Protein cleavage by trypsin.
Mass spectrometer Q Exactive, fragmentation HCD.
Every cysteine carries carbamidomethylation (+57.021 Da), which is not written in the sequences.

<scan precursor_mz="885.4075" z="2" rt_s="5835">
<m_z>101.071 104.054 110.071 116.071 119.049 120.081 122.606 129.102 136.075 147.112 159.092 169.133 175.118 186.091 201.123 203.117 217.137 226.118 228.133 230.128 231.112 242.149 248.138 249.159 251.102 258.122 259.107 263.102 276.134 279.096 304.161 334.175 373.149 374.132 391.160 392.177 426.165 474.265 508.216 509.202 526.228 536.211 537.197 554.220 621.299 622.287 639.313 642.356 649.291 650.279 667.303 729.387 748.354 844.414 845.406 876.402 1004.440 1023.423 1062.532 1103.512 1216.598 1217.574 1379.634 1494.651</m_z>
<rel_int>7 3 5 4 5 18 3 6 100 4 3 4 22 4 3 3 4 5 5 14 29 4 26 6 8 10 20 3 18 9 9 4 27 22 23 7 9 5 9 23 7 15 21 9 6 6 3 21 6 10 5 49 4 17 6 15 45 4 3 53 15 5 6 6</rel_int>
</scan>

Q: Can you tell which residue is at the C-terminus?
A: Arginine (R).

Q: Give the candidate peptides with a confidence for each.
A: QFDYIVCDSPAGIER, near certain, 99%

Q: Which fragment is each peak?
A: imm. Y at 136.075, y10 at 1103.512, y7 at 729.387, y9 at 1004.440, b3-H2O at 373.149, a2 at 248.138, b3 at 391.160, b3-NH3 at 374.132, y1 at 175.118, y6 at 642.356, b4-NH3 at 537.197, b2-NH3 at 259.107, imm. F at 120.081, b2 at 276.134, y8 at 844.414, b4-H2O at 536.211, precursor-H2O++ at 876.402, y11 at 1216.598, b2-H2O at 258.122, b5-NH3 at 650.279, int(FDY) at 426.165, int(DY) at 279.096, b4 at 554.220, y2 at 304.161, int(DY-CO) at 251.102, a4 at 526.228, a1 at 101.071, b5-H2O at 649.291, int(PAG) at 226.118, y4 at 474.265, b5 at 667.303, b8-H2O at 1023.423, int(AGI) at 242.149, int(FD) at 263.102, a5 at 639.313

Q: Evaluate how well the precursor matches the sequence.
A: The calculated m/z equals 885.4118; accordingly, the error equals -4.8 ppm.

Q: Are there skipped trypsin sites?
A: No, none.

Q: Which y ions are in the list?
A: y1, y2, y4, y6, y7, y8, y9, y10 and y11.